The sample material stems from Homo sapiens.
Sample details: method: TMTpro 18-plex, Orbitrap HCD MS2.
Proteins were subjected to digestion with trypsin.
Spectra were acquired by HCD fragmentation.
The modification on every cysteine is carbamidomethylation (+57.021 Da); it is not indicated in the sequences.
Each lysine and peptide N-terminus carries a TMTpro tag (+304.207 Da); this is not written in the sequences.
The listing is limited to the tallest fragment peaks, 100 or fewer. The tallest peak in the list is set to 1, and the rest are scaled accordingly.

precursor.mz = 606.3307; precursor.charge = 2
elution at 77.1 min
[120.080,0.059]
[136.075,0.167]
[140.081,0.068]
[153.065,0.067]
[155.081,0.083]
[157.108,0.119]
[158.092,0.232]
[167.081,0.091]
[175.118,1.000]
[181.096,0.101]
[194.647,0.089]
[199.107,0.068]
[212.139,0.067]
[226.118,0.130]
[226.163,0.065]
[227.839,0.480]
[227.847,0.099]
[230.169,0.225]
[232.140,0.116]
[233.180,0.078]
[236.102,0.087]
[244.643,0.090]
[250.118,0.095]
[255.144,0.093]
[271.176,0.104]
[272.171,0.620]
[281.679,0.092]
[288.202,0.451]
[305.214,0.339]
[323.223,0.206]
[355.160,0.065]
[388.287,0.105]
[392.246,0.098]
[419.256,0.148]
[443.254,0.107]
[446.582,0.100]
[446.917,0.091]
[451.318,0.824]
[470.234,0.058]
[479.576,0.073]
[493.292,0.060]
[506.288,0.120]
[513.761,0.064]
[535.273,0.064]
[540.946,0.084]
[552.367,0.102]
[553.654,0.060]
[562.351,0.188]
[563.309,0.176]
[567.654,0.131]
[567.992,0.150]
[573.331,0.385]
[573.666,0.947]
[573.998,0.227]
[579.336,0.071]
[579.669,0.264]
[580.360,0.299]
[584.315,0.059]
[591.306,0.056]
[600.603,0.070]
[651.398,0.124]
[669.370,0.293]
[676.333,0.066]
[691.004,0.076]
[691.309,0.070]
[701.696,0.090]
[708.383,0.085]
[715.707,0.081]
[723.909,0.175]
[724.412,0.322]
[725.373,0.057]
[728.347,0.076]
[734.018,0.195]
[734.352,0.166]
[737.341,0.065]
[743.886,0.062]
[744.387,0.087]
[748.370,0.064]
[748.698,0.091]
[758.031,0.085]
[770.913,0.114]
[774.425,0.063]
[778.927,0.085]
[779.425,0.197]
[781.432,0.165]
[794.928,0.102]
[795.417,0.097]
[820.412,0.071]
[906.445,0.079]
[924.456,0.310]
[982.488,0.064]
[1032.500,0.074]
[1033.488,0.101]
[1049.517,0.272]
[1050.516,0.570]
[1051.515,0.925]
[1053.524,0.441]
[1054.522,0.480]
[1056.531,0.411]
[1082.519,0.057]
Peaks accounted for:
175.118 y1
288.202 y2
820.412 y7
392.246 b1
493.292 b2
708.383 b4
795.417 b5
924.456 b6
157.108 y1-H2O
158.092 y1-NH3
271.176 y2-NH3
906.445 b6-H2O
579.336 a3
305.214 cleaved tag
Match: STNTSELR, high
Formula: C43[13C]7H87N13[15N]2O19
Calculated monoisotopic mass: 1210.6478 Da
Matched intensity: 17%
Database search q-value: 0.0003
Organism: Homo sapiens
Measured neutral mass: 1210.647 Da
Order not shown by the fragments: N3-T4